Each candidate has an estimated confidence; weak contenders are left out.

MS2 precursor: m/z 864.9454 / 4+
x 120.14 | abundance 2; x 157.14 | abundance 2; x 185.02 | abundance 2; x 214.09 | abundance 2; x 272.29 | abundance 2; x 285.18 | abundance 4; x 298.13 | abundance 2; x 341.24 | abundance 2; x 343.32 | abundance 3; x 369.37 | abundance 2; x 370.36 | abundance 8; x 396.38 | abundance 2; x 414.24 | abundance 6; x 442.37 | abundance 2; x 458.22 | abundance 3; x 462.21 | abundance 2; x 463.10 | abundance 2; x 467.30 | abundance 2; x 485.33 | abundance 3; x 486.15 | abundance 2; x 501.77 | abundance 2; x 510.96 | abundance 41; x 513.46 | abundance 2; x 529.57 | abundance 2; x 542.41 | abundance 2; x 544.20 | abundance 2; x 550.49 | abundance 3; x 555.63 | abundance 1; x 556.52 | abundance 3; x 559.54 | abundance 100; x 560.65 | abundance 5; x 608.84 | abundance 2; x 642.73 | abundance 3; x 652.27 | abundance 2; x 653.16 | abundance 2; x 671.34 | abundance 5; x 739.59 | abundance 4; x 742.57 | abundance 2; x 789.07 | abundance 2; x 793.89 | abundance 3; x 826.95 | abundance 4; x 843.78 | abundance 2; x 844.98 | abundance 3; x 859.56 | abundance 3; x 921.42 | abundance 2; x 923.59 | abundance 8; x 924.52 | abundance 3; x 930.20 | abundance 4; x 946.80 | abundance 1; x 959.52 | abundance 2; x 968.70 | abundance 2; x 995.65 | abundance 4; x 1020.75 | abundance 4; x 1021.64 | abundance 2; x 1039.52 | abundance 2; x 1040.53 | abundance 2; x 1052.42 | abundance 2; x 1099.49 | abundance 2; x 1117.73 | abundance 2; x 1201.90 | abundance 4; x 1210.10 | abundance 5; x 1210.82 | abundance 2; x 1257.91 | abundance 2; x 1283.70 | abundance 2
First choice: AAAAEAADPSALPAFLMTATRNPTPPPSPEAPVAR, 0.99
Modifications: none; Theoretical neutral mass: 3455.7507 Da; Mass error: +0.5 ppm; Intensity explained: 67%; Cleavages seen: 13 of 34; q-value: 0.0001; Precursor neutral mass: 3455.752 Da; Stretches of unproven order: P9-L12, P13-L16, T18-T24, P27-S28, P29-R35
Ion assignments:
x 120.14 | abundance 2 | label n/a; x 157.14 | abundance 2 | label n/a; x 185.02 | abundance 2 | label n/a; x 214.09 | abundance 2 | label b3; x 272.29 | abundance 2 | label n/a; x 285.18 | abundance 4 | label b4; x 298.13 | abundance 2 | label n/a; x 341.24 | abundance 2 | label n/a; x 343.32 | abundance 3 | label n/a; x 369.37 | abundance 2 | label n/a; x 370.36 | abundance 8 | label y7++; x 396.38 | abundance 2 | label n/a; x 414.24 | abundance 6 | label b5; x 442.37 | abundance 2 | label n/a; x 458.22 | abundance 3 | label n/a; x 462.21 | abundance 2 | label n/a; x 463.10 | abundance 2 | label n/a; x 467.30 | abundance 2 | label n/a; x 485.33 | abundance 3 | label b6; x 486.15 | abundance 2 | label n/a; x 501.77 | abundance 2 | label n/a; x 510.96 | abundance 41 | label y10++; x 513.46 | abundance 2 | label n/a; x 529.57 | abundance 2 | label n/a; x 542.41 | abundance 2 | label n/a; x 544.20 | abundance 2 | label n/a; x 550.49 | abundance 3 | label n/a; x 555.63 | abundance 1 | label n/a; x 556.52 | abundance 3 | label b7; x 559.54 | abundance 100 | label y11++; x 560.65 | abundance 5 | label n/a; x 608.84 | abundance 2 | label n/a; x 642.73 | abundance 3 | label n/a; x 652.27 | abundance 2 | label n/a; x 653.16 | abundance 2 | label n/a; x 671.34 | abundance 5 | label b8; x 739.59 | abundance 4 | label y7; x 742.57 | abundance 2 | label n/a; x 789.07 | abundance 2 | label n/a; x 793.89 | abundance 3 | label n/a; x 826.95 | abundance 4 | label n/a; x 843.78 | abundance 2 | label n/a; x 844.98 | abundance 3 | label n/a; x 859.56 | abundance 3 | label n/a; x 921.42 | abundance 2 | label n/a; x 923.59 | abundance 8 | label y9; x 924.52 | abundance 3 | label y9 isotope; x 930.20 | abundance 4 | label y18++; x 946.80 | abundance 1 | label n/a; x 959.52 | abundance 2 | label n/a; x 968.70 | abundance 2 | label n/a; x 995.65 | abundance 4 | label y19++; x 1020.75 | abundance 4 | label y10; x 1021.64 | abundance 2 | label n/a; x 1039.52 | abundance 2 | label b12; x 1040.53 | abundance 2 | label b12 isotope; x 1052.42 | abundance 2 | label n/a; x 1099.49 | abundance 2 | label n/a; x 1117.73 | abundance 2 | label y11; x 1201.90 | abundance 4 | label n/a; x 1210.10 | abundance 5 | label n/a; x 1210.82 | abundance 2 | label n/a; x 1257.91 | abundance 2 | label n/a; x 1283.70 | abundance 2 | label n/a

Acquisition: This sample is of Methylorubrum extorquens PA1 origin. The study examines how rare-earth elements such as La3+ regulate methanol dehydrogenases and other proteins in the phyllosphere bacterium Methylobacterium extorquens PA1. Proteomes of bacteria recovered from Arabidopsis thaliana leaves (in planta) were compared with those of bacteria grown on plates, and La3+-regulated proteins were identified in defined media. Sample details: strain: PA1; material: bacterial cells. Digestion: trypsin. Tandem mass spectra were obtained on Orbitrap Fusion by means of HCD fragmentation. Expect fragment mass errors of up to 0.5 m/z.